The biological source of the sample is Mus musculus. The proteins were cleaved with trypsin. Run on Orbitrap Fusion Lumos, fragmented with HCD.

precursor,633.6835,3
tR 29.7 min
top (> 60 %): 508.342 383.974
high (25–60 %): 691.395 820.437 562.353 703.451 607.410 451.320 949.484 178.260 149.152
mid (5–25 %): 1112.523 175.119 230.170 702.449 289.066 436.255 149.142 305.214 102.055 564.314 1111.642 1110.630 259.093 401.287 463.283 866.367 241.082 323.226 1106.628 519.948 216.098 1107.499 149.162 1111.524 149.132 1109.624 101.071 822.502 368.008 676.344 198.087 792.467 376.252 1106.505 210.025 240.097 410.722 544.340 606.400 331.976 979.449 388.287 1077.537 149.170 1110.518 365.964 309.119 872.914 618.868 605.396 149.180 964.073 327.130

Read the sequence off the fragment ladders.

With a charge of 3+, the precursor at m/z 633.6835 amounts to 1898.029 Da as a neutral molecule.

Reading from the C-terminal end, the y series starts at water plus a proton (19.018):
y1 451.320: +432.302 = K(+304.21)
y2 508.342: +57.022 = G
y3 607.410: +99.068 = V
y5 822.502: +215.092 = a gap (could be N + T, or Q + S, in either order)
Going from the last y ion to the whole peptide (MH+): 1076.53 = a gap (residues unknown)

b ions, from the N-terminus, starting at a proton (1.007):
b1 376.252: +375.245 = A with the terminal +304.21
b2 463.283: +87.031 = S
b3 562.353: +99.070 = V
b4 691.395: +129.042 = E
b5 820.437: +129.042 = E
b6 949.484: +129.047 = E
b7 1077.537: +128.053 = Q

Partial sequence: (tmtpro)-ASVEEEQ{215.092}VGK(tmtpro).

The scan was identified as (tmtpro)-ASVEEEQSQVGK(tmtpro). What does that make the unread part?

215.092 = SQ (calculated 215.091)
Total: 1898.024 Da calculated, 1898.029 Da from the precursor.

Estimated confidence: almost certain, 99%
Peak annotations:
y2	508.34
b4	691.40
b5	820.44
b3	562.35
y3	607.41
y1	451.32
b6	949.48
whole tag	305.21
Imm-E	102.06
b2	463.28
Imm-Q	101.07
y5	822.50
b1	376.25
b3-H2O	544.34
b7	1077.54